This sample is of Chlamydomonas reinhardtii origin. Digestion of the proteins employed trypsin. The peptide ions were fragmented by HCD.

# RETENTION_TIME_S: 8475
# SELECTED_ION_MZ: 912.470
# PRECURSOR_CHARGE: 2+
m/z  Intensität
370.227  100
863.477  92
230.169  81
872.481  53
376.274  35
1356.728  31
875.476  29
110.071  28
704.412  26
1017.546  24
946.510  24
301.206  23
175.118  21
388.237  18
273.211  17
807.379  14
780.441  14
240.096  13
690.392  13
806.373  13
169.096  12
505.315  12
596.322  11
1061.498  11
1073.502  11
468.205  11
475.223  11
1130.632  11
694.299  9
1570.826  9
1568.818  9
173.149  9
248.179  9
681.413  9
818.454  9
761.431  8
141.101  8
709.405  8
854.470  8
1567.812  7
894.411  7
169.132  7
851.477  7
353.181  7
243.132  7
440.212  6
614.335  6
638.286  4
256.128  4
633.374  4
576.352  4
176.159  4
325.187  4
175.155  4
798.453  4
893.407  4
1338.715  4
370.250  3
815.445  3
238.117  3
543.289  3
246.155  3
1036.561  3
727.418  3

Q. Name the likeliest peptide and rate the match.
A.
#1 (tmt)-AS(ph)PELAAGGAGGAEK(tmt) 99%

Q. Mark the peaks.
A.
376.274	y1
505.315	y2
576.352	y3
633.374	y4
690.392	y5
761.431	y6
818.454	y7
875.476	y8
946.510	y9
1017.546	y10
1130.632	y11
1356.728	y13
301.206	b1
468.205	b2
694.299	b4
807.379	b5
1338.715	y13-18
370.227	b2-98
596.322	b4-98
709.405	b5-98
780.441	b6-98
851.477	b7-98
1036.561	b10-98
273.211	a1
440.212	a2
863.477	parent-98^2
243.132	EL internal
230.169	whole tag

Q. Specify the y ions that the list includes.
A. y1, y2, y3, y4, y5, y6, y7, y8, y9, y10, y11 and y13.

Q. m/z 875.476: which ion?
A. The ion at m/z 875.476 is y8, corresponding to the last 8 residues (GGAGGAEK), charge 1+.

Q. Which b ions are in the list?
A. b1, b2, b4 and b5.